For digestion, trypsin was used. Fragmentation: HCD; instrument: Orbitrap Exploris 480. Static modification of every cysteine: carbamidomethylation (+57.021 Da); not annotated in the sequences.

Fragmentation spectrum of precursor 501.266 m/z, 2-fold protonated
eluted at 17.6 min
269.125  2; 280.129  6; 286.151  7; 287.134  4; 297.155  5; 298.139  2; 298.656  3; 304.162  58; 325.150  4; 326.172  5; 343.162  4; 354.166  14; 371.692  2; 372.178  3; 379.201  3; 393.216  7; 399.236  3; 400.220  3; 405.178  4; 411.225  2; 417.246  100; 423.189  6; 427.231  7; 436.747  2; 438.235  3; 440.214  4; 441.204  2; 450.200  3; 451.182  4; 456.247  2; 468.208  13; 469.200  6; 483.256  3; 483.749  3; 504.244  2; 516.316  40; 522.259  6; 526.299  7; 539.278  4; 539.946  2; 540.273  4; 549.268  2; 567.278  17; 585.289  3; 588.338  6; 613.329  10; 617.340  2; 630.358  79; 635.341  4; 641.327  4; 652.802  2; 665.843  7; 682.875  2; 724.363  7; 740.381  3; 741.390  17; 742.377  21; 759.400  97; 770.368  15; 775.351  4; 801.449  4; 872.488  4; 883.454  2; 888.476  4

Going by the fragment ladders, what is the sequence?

The precursor, m/z 501.266 with charge state 2+, has neutral mass 1000.517 Da.

Take water plus a proton (19.018) as the start and read the y series from the C-terminus:
y2 304.162: +285.144 = a gap that may be E + R, or V + W (this step gives no order)
y3 417.246: +113.084 = L/I
y4 516.316: +99.070 = V
y5 630.358: +114.042 = N
y6 759.400: +129.042 = E
y7 872.488: +113.088 = L/I
MH+ minus the last y ion: 129.04 = E

b ladder, read from the N-terminal end, beginning with a proton (1.007):
b(n) 372.178: +371.171 = a gap (residues unknown)
b(n) 585.289: +213.111 = a gap that may be G + R, or N + V (this step gives no order)
How far from the last b ion to MH+ minus water? 398.23 = a gap (residues unknown)

Together the steps give ELENVL[gap 285.144], with each open stretch written as its mass. Mass does not tell L from I, so L stands for either.

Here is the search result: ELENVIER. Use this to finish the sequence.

- ER: calculated 285.144, observed 285.144
Total: 1000.519 Da calculated, 1000.517 Da from the precursor.

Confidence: near certain
Interpreted peaks: y2 +ER (304.16), y3 +I (417.25), y4 +V (516.32), y5 +N (630.36), y6 +E (759.40), y7 +L (872.49), y7++ (436.75), b3 +ELE (372.18), b5 +NV (585.29), y2-H2O (286.15), y2-NH3 (287.13), y3-H2O (399.24), y3-NH3 (400.22), y5-NH3 (613.33), y6-H2O (741.39), y6-NH3 (742.38), y6-NH3++ (371.69), b3-H2O (354.17), b4-H2O (468.21), b5-H2O (567.28), internal ENV-H2O (325.15), internal ENV (343.16), internal LENV (456.25)